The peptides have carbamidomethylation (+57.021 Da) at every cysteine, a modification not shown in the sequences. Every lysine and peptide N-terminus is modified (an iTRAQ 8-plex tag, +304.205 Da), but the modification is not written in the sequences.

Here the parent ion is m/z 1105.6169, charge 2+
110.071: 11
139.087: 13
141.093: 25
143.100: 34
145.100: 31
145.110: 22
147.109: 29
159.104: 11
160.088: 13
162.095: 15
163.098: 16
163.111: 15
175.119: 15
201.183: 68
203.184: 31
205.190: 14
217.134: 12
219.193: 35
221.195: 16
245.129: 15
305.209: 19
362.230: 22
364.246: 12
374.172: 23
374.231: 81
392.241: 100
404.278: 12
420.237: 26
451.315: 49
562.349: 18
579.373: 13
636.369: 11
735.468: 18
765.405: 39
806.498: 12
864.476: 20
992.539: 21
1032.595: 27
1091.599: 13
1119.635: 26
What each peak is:
ion	m/z
y1 +K	451.315
y2 +Q	579.373
y4 +GV	735.468
y5 +A	806.498
y7 +PE	1032.595
y8 +S	1119.635
b1 +S	392.241
b3 +PF	636.369
b4 +E	765.405
b5 +V	864.476
b6 +Q	992.539
b7 +V	1091.599
y2-NH3	562.349
a1	364.246
internal PFE	374.172
whole tag	305.209
Matches:
1. SPFEVQVSPEAGVQK, probability 99%
Modifications: only the fixed ones; Chemical formula: C85[13C]14H160N24[15N]2O30; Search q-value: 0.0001; Residues the ladder does not order: P2-F3, P9-E10, G12-V13

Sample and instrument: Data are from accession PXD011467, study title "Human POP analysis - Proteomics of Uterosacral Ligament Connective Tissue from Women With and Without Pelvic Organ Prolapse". This one is from Homo sapiens. Conditions of this sample: material: uterosacral ligament connective tissue. The peptides come from proteins digested with trypsin. Instrument: Q Exactive.